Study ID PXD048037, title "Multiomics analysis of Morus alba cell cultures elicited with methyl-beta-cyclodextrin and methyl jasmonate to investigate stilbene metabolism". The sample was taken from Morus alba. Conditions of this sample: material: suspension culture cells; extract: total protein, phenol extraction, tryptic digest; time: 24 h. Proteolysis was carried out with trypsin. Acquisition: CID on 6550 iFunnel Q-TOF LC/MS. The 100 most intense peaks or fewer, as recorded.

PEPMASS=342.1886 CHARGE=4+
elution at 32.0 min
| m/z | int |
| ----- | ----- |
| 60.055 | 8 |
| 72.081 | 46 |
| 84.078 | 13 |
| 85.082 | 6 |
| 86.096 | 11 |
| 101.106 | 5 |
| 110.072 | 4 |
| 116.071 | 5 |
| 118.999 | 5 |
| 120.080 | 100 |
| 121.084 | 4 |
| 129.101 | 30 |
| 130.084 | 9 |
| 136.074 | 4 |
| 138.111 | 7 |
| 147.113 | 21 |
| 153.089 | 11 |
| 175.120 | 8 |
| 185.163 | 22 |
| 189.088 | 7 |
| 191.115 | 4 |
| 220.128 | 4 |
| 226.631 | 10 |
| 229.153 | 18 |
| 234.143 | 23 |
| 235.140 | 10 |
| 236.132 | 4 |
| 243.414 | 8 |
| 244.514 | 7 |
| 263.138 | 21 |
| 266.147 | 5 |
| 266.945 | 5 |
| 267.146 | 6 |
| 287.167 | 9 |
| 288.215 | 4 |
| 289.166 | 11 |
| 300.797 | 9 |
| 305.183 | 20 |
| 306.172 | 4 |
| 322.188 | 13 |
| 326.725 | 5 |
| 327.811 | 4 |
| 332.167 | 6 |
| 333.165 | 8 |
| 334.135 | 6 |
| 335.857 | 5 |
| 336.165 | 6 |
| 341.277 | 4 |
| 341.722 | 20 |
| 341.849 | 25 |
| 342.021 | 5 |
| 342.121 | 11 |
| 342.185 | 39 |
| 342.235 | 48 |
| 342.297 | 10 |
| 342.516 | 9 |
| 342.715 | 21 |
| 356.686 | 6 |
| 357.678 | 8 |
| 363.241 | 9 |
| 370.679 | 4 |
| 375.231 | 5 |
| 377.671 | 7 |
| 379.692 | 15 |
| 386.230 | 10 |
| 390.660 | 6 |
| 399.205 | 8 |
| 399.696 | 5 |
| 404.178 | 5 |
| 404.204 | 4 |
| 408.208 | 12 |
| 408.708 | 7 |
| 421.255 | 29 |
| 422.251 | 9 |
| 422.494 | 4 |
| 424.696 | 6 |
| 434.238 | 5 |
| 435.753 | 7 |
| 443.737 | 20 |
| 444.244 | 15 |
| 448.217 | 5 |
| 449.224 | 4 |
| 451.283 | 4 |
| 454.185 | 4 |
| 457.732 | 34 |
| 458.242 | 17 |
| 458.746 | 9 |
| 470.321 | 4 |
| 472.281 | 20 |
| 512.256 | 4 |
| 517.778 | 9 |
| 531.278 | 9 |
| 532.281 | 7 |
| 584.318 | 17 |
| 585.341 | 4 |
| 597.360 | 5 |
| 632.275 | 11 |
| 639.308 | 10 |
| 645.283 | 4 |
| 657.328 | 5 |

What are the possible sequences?
KIDYHTGVFASK
ID confidence: 90%
Other contenders: none close

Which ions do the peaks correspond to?
m/z 72.081: immonium V
m/z 86.096: immonium L/I
m/z 101.106: a1
m/z 110.072: immonium H
m/z 120.080: immonium F
m/z 121.084: immonium F 13C
m/z 129.101: y1-H2O
m/z 130.084: y1-NH3
m/z 136.074: immonium Y
m/z 147.113: y1
m/z 226.631: y4 2+
m/z 234.143: y2
m/z 287.167: y3-H2O
m/z 305.183: y3
m/z 342.185: precursor 4+
m/z 379.692: b6 2+
m/z 399.205: b7-H2O 2+
m/z 399.696: b7-NH3 2+
m/z 408.208: b7 2+
m/z 408.708: b7 2+ 13C
m/z 434.238: y4-H2O
m/z 457.732: b8 2+
m/z 531.278: b9 2+
m/z 657.328: b5

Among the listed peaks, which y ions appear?
y1, y2, y3 and y4.

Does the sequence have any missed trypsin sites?
1; cleavage was missed after K1.

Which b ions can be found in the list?
b5, b6, b7, b8 and b9.

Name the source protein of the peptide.
dihydrolipoyl dehydrogenase (L484_007729, W9QVW5, Morus notabilis), residues 307 to 318.